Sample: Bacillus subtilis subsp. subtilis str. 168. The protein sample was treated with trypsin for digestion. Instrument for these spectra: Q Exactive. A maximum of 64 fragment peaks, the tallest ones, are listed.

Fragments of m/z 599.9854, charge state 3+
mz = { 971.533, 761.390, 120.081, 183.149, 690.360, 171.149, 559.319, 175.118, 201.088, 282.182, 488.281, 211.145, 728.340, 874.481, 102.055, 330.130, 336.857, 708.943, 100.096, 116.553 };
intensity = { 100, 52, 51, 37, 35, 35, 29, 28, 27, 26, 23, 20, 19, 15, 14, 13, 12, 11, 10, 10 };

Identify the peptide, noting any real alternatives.
* VVEAEAEVPLAMAEALR: very strong, 99%

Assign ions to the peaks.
{"E immonium": 102.055, "a(2)": 171.149, "y(1)": 175.118, "internal-PL-28": 183.149, "internal-EA": 201.088, "internal-PL": 211.145, "internal-PLA": 282.182, "internal-EAE": 330.130, "y(4)": 488.281, "y(5)": 559.319, "y(6)": 690.360, "b(7)": 728.340, "y(7)": 761.390, "y(8)": 874.481, "y(9)": 971.533}

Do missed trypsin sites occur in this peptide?
There are none.

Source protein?
Flotillin-like protein FloA (floA, P54466), residues 276 to 292.